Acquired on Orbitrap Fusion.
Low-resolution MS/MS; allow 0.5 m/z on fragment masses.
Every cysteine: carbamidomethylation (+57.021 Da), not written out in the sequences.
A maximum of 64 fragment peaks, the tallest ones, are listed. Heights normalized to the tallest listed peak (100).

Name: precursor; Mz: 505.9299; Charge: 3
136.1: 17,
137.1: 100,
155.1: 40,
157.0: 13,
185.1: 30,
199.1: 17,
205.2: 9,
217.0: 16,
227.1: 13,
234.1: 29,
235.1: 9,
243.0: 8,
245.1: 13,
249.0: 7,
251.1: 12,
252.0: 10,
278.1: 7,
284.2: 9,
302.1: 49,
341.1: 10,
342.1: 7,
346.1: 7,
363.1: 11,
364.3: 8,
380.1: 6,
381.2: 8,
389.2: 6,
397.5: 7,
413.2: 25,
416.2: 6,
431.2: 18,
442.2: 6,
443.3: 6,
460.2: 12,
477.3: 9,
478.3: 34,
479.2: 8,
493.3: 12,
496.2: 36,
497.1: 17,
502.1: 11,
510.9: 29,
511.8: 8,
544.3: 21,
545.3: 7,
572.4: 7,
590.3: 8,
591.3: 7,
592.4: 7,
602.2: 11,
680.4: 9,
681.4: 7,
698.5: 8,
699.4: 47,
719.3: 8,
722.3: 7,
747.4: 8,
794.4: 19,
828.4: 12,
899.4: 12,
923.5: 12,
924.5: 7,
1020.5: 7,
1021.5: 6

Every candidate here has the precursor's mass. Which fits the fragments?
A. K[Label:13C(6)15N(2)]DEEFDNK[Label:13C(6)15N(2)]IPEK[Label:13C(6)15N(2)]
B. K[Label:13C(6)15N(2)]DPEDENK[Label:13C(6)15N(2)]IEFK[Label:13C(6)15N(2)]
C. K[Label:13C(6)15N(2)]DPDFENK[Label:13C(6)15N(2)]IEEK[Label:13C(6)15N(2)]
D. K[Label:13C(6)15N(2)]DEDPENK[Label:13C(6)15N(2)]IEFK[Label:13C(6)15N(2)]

K[Label:13C(6)15N(2)]DEDPENK[Label:13C(6)15N(2)]IEFK[Label:13C(6)15N(2)] (D).

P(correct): 0.99
Annotated peaks: 137.1 y1-H2O, 155.1 y1, 234.1 b2-H2O, 284.2 y2-H2O, 302.1 y2, 341.1 y8+++ or y5++, 381.2 b3, 413.2 y3-H2O, 431.2 y3, 496.2 b4, 510.9 y8++, 544.3 y4, 545.3 y4 iso1, 680.4 y5, 722.3 b6, 794.4 y6, 923.5 y7, 924.5 y7 iso1, 1020.5 y8